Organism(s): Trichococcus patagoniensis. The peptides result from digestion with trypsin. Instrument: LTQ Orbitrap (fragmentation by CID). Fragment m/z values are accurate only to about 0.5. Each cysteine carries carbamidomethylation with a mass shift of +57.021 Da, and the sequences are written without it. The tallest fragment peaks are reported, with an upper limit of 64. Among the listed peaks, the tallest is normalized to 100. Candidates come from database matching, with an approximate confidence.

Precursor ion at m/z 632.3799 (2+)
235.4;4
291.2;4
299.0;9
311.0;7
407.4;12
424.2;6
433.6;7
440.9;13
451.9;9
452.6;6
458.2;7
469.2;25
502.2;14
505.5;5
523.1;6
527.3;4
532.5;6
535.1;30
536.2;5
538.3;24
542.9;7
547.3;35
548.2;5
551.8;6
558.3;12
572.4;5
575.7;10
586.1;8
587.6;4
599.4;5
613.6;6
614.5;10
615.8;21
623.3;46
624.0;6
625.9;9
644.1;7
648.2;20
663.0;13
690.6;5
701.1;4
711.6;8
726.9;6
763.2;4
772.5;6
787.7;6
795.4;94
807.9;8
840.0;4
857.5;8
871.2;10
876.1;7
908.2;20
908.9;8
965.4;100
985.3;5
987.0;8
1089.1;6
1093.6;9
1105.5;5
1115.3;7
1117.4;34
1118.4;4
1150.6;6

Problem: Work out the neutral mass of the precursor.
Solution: Using (m/z − 1.00728) × 2, the mass is 1262.745 Da.

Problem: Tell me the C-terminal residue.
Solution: Residue: lysine (K).

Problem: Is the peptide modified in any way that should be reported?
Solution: Modifications to report: none.

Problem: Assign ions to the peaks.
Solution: 407.4 -> y3, 535.1 -> y4, 648.2 -> y5, 795.4 -> y6, 908.2 -> y7, 965.4 -> y8, 1093.6 -> y9, 547.3 -> y9^2, 1150.6 -> y10, 575.7 -> y10^2, 299.0 -> b3, 469.2 -> b5, 857.5 -> b8, 1117.4 -> b10, 623.3 -> precursor-H2O^2, 536.2 -> y4+i, 1118.4 -> b10+i

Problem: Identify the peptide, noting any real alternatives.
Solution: IGQGIFLQFLK (high, 99%)

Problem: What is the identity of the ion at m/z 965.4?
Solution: The ion y8 gives the peak at m/z 965.4; it corresponds to the last 8 residues (GIFLQFLK), charge 1+.

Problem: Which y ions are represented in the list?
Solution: y3, y4, y5, y6, y7, y8, y9 and y10.